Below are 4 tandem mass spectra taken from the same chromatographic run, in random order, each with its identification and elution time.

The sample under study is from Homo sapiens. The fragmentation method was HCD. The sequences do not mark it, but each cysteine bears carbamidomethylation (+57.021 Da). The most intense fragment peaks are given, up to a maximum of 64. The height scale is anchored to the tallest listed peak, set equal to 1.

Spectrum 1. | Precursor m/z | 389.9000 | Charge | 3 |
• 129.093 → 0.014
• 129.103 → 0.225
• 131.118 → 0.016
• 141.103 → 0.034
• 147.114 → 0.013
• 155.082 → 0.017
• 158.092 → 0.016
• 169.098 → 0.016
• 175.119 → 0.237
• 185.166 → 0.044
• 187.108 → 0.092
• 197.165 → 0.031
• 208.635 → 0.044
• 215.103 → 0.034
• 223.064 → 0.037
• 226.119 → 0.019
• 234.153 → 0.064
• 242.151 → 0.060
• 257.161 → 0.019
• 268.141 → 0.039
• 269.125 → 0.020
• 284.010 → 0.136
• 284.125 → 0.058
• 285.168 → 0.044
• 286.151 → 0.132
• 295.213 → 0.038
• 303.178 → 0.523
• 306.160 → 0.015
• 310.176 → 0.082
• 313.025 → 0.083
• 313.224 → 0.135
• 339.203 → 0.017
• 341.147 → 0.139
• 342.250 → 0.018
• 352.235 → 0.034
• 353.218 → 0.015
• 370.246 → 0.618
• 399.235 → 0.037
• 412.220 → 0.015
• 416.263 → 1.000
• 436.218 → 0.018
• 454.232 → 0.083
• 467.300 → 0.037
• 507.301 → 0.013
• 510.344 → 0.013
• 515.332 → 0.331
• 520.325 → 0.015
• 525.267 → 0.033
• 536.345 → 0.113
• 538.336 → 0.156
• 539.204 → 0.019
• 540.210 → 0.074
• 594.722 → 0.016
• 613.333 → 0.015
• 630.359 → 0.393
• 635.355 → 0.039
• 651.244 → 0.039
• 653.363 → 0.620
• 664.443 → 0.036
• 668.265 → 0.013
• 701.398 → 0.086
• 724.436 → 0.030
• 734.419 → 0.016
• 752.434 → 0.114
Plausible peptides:
#1 KAIGPADVIQR [99%]
Matched peaks:
- 416.26: y3
- 653.36: b7
- 370.25: b4
- 303.18: y2
- 630.36: y5
- 515.33: y4
- 175.12: y1
- 538.34: b6
- 341.15: internal GPAD
- 313.22: b3
- 286.15: y2-NH3
- 752.43: b8
- 187.11: internal DV-CO
- 701.40: y6
- 234.15: b5^2+
- 242.15: internal IQ
- 284.13: internal PAD
- 285.17: y2-H2O
- 208.64: y3^2+
- 635.36: b7-H2O
- 295.21: b3-H2O
- 399.24: y3-NH3
- 467.30: b5
- 141.10: internal PA-CO
- 215.10: internal DV
- 352.24: b4-H2O
- 724.44: a8
- 226.12: internal GPA
- 342.25: a4
- 155.08: internal GP
- 339.20: internal AIGP
- 734.42: b8-H2O
- 158.09: y1-NH3
- 169.10: internal PA
- 353.22: b4-NH3
- 613.33: y5-NH3
- 520.33: b6-H2O
- 510.34: a6
Retention time: 29.9 min

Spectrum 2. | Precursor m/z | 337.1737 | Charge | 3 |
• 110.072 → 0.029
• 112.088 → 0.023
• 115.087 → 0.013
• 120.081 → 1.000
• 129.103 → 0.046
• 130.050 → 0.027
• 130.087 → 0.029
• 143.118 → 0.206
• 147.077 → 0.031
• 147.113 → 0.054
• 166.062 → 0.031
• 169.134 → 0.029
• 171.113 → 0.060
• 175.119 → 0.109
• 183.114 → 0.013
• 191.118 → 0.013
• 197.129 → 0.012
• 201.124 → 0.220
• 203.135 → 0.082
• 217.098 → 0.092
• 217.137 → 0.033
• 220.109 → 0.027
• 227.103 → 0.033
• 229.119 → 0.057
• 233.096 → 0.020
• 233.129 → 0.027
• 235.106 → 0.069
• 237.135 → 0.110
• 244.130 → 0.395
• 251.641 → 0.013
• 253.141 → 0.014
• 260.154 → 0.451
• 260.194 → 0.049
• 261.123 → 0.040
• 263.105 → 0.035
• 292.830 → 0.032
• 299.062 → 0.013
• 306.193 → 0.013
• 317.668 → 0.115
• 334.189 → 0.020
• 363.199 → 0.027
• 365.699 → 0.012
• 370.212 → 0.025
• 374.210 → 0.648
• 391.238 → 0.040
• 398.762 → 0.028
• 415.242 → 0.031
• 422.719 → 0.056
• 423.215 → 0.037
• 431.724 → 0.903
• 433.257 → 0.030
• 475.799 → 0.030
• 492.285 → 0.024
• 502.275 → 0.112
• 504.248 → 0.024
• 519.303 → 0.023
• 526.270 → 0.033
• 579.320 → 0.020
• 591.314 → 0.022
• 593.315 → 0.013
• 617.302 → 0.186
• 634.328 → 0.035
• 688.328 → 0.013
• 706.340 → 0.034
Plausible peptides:
#1 FDLDSTRR [99%]
Matched peaks:
- 120.08: immonium F
- 431.72: y7^2+
- 374.21: y6^2+
- 260.15: y4^2+
- 201.12: internal DL-CO
- 617.30: y5-NH3
- 317.67: y5^2+
- 502.28: y4-NH3
- 175.12: y1
- 235.11: a2
- 229.12: internal DL
- 422.72: y7-H2O^2+
- 423.22: y7-NH3^2+
- 263.11: b2
- 634.33: y5
- 415.24: y3-NH3
- 112.09: immonium R-NH3
- 519.30: y4
- 251.64: y4-NH3^2+
- 365.70: y6-NH3^2+
Retention time: 26.5 min

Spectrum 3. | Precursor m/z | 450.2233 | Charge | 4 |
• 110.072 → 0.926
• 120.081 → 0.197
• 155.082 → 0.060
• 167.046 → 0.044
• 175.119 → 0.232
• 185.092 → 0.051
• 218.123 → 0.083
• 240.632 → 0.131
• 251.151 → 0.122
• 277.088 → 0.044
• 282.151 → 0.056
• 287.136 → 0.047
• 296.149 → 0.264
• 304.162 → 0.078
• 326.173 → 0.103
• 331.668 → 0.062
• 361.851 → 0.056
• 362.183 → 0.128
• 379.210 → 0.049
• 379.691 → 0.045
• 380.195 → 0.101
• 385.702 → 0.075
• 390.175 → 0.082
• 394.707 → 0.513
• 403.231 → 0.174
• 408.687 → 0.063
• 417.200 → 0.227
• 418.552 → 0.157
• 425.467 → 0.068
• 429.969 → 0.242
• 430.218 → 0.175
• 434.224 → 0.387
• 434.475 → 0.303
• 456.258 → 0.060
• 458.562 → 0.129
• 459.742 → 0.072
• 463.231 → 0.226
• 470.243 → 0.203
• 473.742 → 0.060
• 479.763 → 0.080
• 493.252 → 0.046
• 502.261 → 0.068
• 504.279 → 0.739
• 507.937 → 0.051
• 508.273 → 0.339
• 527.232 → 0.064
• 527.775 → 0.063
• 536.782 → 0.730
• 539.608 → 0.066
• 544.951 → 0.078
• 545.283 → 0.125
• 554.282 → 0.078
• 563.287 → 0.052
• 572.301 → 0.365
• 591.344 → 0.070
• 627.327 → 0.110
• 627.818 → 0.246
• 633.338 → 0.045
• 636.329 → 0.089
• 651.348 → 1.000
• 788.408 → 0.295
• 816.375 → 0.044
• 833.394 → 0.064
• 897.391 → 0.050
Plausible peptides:
#1 M(+15.99)EIHQAGGGIHFTVER [99%]
Matched peaks:
- 651.35: y5
- 110.07: immonium H
- 504.28: y4
- 536.78: y10^2+
- 394.71: y6^2+
- 434.22: prec-CH4SO^4+
- 572.30: y11^2+
- 508.27: y9^2+
- 434.48: prec-CH4SO^4+ isotope
- 788.41: y6
- 627.82: y12-NH3^2+
- 175.12: y1
- 463.23: b4-CH4SO
- 470.24: y13^3+
- 120.08: immonium F
- 403.23: y3
- 362.18: internal EIH-H2O
- 251.15: internal IH
- 627.33: y12-H2O^2+
- 326.17: b3-CH4SO
- 380.20: internal EIH
- 636.33: y12^2+
- 479.76: y8^2+
- 304.16: y2
- 385.70: y6-H2O^2+
- 833.39: b9-CH4SO
- 527.23: b4
- 527.78: y10-H2O^2+
- 507.94: y14^3+
- 897.39: b9
- 379.21: internal IHQ
- 287.14: y2-NH3
- 633.34: y5-H2O
- 277.09: b2
Retention time: 30.9 min

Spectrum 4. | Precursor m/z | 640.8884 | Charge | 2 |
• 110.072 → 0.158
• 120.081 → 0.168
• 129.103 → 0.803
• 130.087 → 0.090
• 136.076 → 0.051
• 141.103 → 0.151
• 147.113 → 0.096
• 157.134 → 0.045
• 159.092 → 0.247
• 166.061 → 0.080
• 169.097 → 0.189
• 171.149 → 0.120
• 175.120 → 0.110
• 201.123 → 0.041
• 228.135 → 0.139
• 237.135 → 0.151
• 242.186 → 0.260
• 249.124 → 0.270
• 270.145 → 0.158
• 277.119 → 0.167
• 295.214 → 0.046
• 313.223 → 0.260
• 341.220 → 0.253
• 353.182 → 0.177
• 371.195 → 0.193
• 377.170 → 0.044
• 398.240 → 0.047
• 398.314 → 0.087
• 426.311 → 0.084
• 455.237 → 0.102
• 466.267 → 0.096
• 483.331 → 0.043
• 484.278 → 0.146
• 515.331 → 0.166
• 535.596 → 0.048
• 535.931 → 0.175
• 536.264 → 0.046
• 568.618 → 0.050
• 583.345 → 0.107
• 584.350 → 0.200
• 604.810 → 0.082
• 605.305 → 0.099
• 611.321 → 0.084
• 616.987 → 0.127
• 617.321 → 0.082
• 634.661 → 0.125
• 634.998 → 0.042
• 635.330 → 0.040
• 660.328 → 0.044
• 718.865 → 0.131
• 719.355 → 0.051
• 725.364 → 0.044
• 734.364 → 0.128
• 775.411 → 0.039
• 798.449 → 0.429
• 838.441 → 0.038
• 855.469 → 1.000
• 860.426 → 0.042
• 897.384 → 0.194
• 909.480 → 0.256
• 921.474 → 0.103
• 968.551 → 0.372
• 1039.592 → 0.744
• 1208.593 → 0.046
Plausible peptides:
#1 IKAIGPADVIQR [99%]
Matched peaks:
- 855.47: y8
- 1039.59: y10
- 798.45: y7
- 968.55: y9
- 242.19: b2
- 313.22: b3
- 341.22: internal VIQ
- 584.35: y11^2+
- 515.33: y4
- 175.12: y1
- 398.31: a4
- 426.31: b4
- 295.21: b3-H2O
- 483.33: b5
- 838.44: y8-NH3
Retention time: 34.2 min